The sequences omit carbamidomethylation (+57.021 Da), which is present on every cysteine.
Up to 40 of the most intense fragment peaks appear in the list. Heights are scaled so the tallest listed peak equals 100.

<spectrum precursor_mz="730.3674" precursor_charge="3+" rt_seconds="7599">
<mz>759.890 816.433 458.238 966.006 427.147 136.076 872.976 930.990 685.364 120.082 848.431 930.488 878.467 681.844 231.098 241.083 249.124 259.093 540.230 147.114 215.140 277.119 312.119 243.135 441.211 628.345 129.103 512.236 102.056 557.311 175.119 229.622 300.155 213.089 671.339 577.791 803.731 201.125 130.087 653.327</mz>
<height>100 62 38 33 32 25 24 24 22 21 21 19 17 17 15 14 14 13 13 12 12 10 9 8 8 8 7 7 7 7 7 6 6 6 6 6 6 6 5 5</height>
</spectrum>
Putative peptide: EEADLLGVRQTEYGAVPGER
Posterior probability: 0.99
Not ruled out: n/a
Mass error: +2.0 ppm
Explained intensity: 79%
Backbone bonds with an ion: 12 of 19
Species: Homo sapiens
Residues the ladder does not order: G7-V8, R9-E12, P17-E19
Fragment matches:
a1	102.056
imm Y	136.076
y1	175.119
y4²⁺	229.622
a2	231.098
b2-H2O	241.083
b2	259.093
internal-ADL	300.155
b3-H2O	312.119
b4-H2O	427.147
y4-NH3	441.211
y4	458.238
b5-H2O	540.230
y5	557.311
y6	628.345
b12²⁺	671.339
y12²⁺	681.844
y7	685.364
y14²⁺	759.890
y15²⁺	816.433
y8	848.431
y16²⁺	872.976
y17²⁺	930.488
y17²⁺ iso1	930.990
y18²⁺	966.006

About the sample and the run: This one is from Homo sapiens. Protease: trypsin. Dissociation method: HCD.